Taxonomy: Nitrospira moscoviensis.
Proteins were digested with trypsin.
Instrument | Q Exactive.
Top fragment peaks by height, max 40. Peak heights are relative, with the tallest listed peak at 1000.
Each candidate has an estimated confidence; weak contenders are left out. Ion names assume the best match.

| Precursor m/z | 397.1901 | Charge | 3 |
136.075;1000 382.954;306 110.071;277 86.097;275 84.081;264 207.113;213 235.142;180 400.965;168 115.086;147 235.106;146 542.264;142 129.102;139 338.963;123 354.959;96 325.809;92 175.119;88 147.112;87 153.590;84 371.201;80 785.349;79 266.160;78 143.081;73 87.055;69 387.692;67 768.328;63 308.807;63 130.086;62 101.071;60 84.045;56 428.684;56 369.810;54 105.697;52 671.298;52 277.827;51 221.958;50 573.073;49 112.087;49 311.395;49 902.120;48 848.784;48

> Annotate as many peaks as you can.
136.08 → imm Y
110.07 → imm H
84.08 → imm K-NH3
235.14 → a2+
542.26 → y5+
129.10 → y1-H2O+
147.11 → y1+
371.20 → y3+
785.35 → y7+
266.16 → y2-H2O+
87.06 → imm N
768.33 → y7-NH3+
130.09 → y1-NH3+
84.05 → imm E-H2O

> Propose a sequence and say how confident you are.
VYAANEGNSHK
Probability correct: 0.99
Other possibilities: -

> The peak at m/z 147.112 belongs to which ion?
m/z 147.112 is due to y1+, that is, the last residue (K), charge 1+.